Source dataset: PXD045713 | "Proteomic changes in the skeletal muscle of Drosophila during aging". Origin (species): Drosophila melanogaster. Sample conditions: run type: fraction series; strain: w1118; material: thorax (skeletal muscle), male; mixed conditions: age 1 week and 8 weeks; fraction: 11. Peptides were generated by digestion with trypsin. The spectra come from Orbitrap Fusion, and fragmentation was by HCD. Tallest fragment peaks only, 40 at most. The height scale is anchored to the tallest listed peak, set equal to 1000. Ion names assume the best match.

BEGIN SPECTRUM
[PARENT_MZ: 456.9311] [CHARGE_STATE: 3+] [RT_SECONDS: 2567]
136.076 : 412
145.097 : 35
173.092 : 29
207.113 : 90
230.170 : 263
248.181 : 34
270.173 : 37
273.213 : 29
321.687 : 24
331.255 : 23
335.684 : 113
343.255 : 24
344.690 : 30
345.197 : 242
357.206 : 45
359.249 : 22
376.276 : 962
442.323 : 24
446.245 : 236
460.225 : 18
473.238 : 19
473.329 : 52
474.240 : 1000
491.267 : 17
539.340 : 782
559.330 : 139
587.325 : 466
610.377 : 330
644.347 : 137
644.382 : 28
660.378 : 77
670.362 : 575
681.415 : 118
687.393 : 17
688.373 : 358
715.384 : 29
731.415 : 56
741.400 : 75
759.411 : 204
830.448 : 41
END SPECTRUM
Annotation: 376.276 (y1 +K[TMT6plex]); 539.340 (y2 +Y); 270.173 (y2 2+); 610.377 (y3 +A); 681.415 (y4 +A); 345.197 (b1 +[TMT6plex]-D); 474.240 (b2 +E); 587.325 (b3 +L); 688.373 (b4 +T); 759.411 (b5 +A); 830.448 (b6 +A); 359.249 (y1-NH3); 670.362 (b4-H2O); 741.400 (b5-H2O); 446.245 (a2); 559.330 (a3); 660.378 (a4); 731.415 (a5); 145.097 (TA-CO internal); 173.092 (TA internal); 136.076 (imm. Y); 230.170 (whole tag)
Peptide: [TMT6plex]-DELTAAYK[TMT6plex]
Confidence in the match: 99%
Other contenders: none
Mods: a TMT 6/10/11-plex tag on the N-terminus and a TMT 6/10/11-plex tag on K8
Error: +0.9 ppm
Source protein: Paramyosin, long form (Prm, P35415)
Location: 467-474
Organism: Drosophila melanogaster
Neutral mass: 1367.771 Da
Stretches of unproven order: none